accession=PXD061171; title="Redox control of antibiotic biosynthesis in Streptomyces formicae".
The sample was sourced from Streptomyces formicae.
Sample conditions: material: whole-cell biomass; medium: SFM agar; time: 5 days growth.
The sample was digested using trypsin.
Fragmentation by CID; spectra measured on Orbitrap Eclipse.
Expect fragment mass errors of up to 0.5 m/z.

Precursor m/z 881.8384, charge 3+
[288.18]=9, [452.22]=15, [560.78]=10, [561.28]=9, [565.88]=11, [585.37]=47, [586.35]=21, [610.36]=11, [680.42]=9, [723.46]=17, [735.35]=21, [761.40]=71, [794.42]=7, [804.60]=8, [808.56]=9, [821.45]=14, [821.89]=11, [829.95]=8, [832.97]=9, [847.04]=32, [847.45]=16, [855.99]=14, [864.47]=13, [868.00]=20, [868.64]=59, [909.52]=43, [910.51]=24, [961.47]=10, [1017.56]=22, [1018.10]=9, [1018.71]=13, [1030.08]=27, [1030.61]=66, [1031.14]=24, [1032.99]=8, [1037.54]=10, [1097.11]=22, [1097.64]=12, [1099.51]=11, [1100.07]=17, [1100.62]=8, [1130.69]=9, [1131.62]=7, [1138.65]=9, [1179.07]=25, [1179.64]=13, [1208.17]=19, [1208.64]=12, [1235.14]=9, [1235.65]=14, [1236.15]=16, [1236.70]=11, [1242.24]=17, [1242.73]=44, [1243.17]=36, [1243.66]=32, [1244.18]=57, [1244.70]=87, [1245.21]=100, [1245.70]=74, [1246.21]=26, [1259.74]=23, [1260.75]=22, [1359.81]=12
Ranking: {"[TMTpro]-FSALADGATFVELK[TMTpro]PAELR": 0.99}
PTMs: a TMTpro tag on the N-terminus and a TMTpro tag on K14
Formula: C109[13C]14H197N25[15N]4O34
Theoretical neutral mass: 2642.4929 Da
Error: +0.2 ppm
Matched intensity: 32%
Cleavages seen: 12 of 18
From protein: Aminopeptidase N (KY5_1979c, A0A291Q691)
Species: Streptomyces formicae
Identified fragments: 288.18: y2, 452.22: b1, 565.88: y7++, 585.37: y5, 586.35: y5 M+1, 610.36: b3, 723.46: b4, 794.42: b5, 868.00: y13++, 909.52: b6, 910.51: b6 M+1, 961.47: y15++, 1017.56: y6 or y16++, 1030.08: b14++, 1037.54: b8, 1097.11: y18++, 1130.69: y7, 1131.62: y7 M+1, 1138.65: b9, 1179.07: b17++, 1235.65: b18++, 1242.73: y8-NH3, 1259.74: y8, 1260.75: y8 M+1